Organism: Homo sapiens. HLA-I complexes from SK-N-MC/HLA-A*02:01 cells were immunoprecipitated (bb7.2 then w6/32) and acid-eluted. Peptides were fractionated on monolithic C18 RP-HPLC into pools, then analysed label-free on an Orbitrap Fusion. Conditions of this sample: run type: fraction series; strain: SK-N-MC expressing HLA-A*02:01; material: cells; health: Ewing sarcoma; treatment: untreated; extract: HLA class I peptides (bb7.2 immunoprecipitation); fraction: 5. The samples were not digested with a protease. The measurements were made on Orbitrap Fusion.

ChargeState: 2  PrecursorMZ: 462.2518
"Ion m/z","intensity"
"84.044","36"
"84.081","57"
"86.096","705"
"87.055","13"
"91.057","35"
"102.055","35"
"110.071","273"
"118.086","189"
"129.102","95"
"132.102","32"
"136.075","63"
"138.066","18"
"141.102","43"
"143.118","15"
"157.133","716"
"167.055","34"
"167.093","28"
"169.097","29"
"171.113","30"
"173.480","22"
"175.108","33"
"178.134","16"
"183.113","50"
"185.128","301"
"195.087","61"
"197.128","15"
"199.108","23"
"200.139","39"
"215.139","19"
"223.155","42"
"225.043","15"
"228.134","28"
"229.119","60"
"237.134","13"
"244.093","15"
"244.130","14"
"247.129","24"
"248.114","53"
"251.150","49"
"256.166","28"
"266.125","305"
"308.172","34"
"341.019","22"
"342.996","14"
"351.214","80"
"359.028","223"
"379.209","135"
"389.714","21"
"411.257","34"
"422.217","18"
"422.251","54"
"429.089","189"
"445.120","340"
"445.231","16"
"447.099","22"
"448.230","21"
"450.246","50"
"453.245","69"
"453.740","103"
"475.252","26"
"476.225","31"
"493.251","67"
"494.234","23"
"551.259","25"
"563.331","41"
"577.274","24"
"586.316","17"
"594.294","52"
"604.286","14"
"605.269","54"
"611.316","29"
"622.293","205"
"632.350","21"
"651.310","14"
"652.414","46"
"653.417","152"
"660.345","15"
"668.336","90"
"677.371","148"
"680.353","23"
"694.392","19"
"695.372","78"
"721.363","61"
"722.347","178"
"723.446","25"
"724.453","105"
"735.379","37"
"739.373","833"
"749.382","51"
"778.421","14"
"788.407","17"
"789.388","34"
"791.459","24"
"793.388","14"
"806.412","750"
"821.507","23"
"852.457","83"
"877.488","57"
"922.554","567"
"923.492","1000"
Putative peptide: ALAGHLNEV
Estimated confidence: almost certain, 99%
Theoretical neutral mass: 922.4872 Da
Precursor mass error: +2.0 ppm
Share of listed intensity explained: 66%
Protein match: Protein argonaute-4 (AGO4, Q9HCK5)
Position in protein: 136-144
Observed mass: 922.489 Da
Residues the ladder does not order: none
Ions assigned: E-H2O immonium at 84.044, L/I immonium at 86.096, N immonium at 87.055, E immonium at 102.055, H immonium at 110.071, y1 at 118.086, a2 at 157.133, GH-CO internal at 167.093, b2 at 185.128, GH internal at 195.087, LN-CO internal at 200.139, HL-CO internal at 223.155, LN internal at 228.134, y2-H2O at 229.119, NE internal at 244.093, y2 at 247.129, HL internal at 251.150, b3 at 256.166, AGH internal at 266.125, GHL internal at 308.172, LAGH internal at 379.209, GHLN internal at 422.217, a5 at 422.251, b5 at 450.246, precursor-H2O++ at 453.245, precursor-NH3++ at 453.740, HLNE internal at 494.234, b6 at 563.331, y5 at 611.316, y6-NH3 at 651.310, b7-NH3 at 660.345, y6 at 668.336, b7 at 677.371, y7-H2O at 721.363, y7-NH3 at 722.347, y7 at 739.373, a8 at 778.421, b8-H2O at 788.407, b8-NH3 at 789.388, b8 at 806.412, y8 at 852.457, precursor at 923.492